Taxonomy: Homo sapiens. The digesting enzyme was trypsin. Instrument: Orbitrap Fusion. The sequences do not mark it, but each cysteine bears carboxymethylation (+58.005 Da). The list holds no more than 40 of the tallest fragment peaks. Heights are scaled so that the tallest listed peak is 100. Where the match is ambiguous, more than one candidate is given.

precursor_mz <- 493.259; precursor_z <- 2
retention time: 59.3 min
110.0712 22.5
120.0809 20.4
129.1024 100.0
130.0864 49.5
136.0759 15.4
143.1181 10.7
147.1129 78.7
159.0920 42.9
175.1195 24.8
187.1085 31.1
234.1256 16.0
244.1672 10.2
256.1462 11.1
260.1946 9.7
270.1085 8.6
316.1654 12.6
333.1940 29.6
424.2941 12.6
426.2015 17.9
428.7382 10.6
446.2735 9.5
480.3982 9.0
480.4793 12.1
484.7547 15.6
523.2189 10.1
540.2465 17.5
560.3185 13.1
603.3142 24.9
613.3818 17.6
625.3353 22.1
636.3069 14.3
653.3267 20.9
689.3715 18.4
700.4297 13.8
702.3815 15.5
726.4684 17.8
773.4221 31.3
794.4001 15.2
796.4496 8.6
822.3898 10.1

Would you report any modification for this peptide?
Modified: yes (cyclisation to pyroglutamate on the N-terminus).

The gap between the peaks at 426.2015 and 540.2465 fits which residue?
Spacing 114.0450 -> asparagine (N), residue mass 114.0429.

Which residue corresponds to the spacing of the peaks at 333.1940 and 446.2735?
The step is 113.0795; leucine or isoleucine (L/I) has residue mass 113.0841 and matches it.

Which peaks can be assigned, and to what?
y1-H2O 129.1024
y1-NH3 130.0864
y1 147.1129
imm. W 159.0920
y2-NH3 316.1654
y2 333.1940
b4 426.2015
y7-H2O^2+ 428.7382
y3 446.2735
parent-NH3^2+ 484.7547
b5-NH3 523.2189
b5 540.2465
y4 560.3185
a6 625.3353
b6-NH3 636.3069
b6 653.3267
y5 689.3715
b7-NH3 822.3898

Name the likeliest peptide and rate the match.
[Gln->pyro-Glu]-QGKENLWK
Probability: 99%
Other candidates: nothing close